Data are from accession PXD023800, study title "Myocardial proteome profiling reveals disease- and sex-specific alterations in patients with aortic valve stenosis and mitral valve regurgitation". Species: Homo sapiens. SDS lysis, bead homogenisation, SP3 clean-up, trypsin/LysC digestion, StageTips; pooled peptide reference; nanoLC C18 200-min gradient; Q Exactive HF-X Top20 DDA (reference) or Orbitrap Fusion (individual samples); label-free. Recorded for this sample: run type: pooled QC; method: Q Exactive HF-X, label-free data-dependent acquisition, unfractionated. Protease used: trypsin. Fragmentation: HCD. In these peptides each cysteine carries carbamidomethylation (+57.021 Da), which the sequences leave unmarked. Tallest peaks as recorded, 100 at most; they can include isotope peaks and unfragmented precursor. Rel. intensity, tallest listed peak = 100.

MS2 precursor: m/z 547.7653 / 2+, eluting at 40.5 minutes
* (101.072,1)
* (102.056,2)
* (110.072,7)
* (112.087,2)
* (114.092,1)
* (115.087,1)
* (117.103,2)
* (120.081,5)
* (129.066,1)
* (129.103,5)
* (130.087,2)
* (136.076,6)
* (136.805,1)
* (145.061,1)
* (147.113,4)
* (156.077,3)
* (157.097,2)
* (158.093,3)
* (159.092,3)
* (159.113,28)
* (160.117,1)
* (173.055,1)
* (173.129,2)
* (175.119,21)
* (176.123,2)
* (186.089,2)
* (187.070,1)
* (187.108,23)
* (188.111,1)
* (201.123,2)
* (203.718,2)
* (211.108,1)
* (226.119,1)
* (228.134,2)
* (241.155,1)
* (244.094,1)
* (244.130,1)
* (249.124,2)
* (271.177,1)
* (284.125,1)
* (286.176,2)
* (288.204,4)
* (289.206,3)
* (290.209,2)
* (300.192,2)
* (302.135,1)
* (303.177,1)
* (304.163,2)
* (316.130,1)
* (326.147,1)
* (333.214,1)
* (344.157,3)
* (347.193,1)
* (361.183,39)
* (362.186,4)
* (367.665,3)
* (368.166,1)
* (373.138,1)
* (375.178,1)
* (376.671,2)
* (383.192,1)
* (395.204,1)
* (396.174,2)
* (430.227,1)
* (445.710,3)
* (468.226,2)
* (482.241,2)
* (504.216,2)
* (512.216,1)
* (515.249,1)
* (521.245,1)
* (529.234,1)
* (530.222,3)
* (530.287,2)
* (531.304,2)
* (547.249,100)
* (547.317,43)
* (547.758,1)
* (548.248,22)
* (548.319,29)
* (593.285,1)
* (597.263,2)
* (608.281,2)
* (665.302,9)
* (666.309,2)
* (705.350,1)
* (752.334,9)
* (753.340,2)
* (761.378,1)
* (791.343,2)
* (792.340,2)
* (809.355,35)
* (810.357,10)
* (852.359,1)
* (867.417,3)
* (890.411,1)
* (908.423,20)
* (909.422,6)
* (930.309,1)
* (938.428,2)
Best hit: SVVGSGSW(diox)QR (0.90)
Monoisotopic mass: 1093.5152 Da; Error: +0.7 ppm; Matched intensity: 38%; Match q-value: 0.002; Protein match: Myomesin-2 (MYOM2, P54296); Position in protein: 549-558; Protein's organism: Homo sapiens; Observed mass: 1093.516 Da; Order not fixed by the main ion series: S1-V2
Explained peaks:
mz,ion
175.119,y1
303.177,y2
521.245,y3
608.281,y4
665.302,y5
752.334,y6
376.671,y6(2+)
809.355,y7
908.423,y8
187.108,b2
286.176,b3
430.227,b5
158.093,y1-NH3
504.216,y3-NH3
367.665,y6-H2O(2+)
791.343,y7-H2O
396.174,y7-H2O(2+)
890.411,y8-H2O
445.710,y8-H2O(2+)
159.113,a2
129.103,VG-CO internal
145.061,GS internal
157.097,VG internal
226.119,VGS-H2O internal
244.130,VGS internal
101.072,imm Q
112.087,imm R-NH3
159.092,imm W
160.117,a2 iso1
176.123,y1 iso1
188.111,b2 iso1
368.166,y6-H2O(2+) iso1
666.309,y5 iso1
753.340,y6 iso1
792.340,y7-H2O iso1
810.357,y7 iso1
909.422,y8 iso1